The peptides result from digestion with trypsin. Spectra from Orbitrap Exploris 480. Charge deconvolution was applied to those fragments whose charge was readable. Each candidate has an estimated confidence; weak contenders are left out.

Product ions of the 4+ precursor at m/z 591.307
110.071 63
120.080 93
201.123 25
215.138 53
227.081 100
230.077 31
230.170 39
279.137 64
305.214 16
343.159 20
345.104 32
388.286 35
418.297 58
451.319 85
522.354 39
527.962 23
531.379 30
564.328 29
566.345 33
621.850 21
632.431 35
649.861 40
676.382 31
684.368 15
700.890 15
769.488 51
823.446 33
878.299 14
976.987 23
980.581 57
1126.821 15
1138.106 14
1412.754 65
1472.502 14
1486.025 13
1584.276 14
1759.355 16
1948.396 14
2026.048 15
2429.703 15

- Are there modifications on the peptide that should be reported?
  Yes. What should be reported: a TMTpro tag on the N-terminus and oxidation on M17.

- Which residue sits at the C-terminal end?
  Leucine or isoleucine, L/I.

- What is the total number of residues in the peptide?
  The peptide has 18 residues.

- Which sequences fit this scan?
  (+304.21)-IITHPNFNGNTLDNDIM(+15.99)L
Conf.: high

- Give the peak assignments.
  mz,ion
279.137,y2
418.297,b1
531.379,b2
632.431,b3
769.488,b4
980.581,b6
564.328,b7++
649.861,b9++
1412.754,b10
215.138,y2-CH4SO
976.987,b15-H2O++
230.077,internal-DN
343.159,internal-LDN
345.104,internal-DND
110.071,imm(H)
120.080,imm(F)
305.214,whole tag

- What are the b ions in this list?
  b1, b2, b3, b4, b6, b7, b9 and b10.

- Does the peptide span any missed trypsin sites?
  Missed sites: 0.